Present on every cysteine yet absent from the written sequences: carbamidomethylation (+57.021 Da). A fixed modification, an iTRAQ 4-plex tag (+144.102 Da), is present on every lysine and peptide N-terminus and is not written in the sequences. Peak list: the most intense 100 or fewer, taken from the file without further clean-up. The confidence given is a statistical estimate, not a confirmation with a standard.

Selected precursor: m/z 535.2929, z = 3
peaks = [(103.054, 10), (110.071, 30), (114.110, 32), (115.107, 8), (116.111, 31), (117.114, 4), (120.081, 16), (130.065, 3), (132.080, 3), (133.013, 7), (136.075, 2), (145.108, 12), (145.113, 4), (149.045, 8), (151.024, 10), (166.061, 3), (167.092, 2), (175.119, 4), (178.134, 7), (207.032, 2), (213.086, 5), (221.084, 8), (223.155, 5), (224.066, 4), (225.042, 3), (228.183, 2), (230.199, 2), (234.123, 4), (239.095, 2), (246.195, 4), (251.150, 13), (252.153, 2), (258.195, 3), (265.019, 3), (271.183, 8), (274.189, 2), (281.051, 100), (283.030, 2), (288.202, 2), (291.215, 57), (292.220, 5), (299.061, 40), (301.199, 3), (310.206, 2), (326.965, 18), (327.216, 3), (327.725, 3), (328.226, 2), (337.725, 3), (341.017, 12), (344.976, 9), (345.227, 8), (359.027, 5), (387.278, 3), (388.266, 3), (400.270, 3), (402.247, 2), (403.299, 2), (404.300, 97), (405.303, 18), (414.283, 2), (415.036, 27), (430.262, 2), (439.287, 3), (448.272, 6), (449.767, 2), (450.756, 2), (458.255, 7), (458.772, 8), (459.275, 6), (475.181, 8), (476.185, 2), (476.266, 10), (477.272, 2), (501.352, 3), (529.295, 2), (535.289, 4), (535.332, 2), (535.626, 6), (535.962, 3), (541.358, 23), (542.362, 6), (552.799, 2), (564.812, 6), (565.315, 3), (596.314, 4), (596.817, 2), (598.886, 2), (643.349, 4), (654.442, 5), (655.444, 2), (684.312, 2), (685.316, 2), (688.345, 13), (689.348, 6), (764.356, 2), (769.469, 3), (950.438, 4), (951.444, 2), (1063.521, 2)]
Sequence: ISMPDFDLHLK [secure, 99%]
Elemental formula: C68[13C]6H118N16[15N]2O19S; Monoisotopic mass: 1602.8683 Da; Bonds covered: 9 of 10; Precursor neutral mass: 1602.857 Da; Order not fixed by the main ion series: P4-D5
Ion assignments: 404.300 y2, 291.215 y1, 114.110 tag reporter, 116.111 tag reporter, 110.071 immonium H, 541.358 y3, 405.303 y2 M+1, 120.081 immonium F, 251.150 int(LH), 688.345 b5, 145.108 intact tag, 476.266 b3, 271.183 y3^2, 458.772 y6^2, 115.107 tag reporter, 475.181 int(PDFD), 345.227 b2, 458.255 b3-H2O, 448.272 a3, 542.362 y3 M+1, 689.348 b5 M+1, 564.812 y8^2, 459.275 y6^2 M+1, 292.220 y1 M+1, 223.155 int(LH-CO), 654.442 y4, 213.086 int(PD), 950.438 b7, 117.114 tag reporter, 769.469 y5, 327.216 b2-H2O, 565.315 y8^2 M+1, 258.195 b1, 327.725 y4^2, 951.444 b7 M+1, 655.444 y4 M+1, 230.199 a1, 274.189 y1-NH3, 476.185 int(PDFD) M+1, 1063.521 b8, 449.767 y6-H2O^2, 328.226 y4^2 M+1, 529.295 p-H2O^3, 477.272 b3 M+1, 252.153 int(LH) M+1

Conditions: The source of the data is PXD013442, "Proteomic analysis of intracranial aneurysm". Species of origin: Homo sapiens. The sample: material: brain vessel tissue; groups in itraq mix: control and three intracranial aneurysm subgroups (pooled). The enzyme used for digestion was trypsin. For these measurements the instrument was LTQ Orbitrap and fragmentation was done by HCD.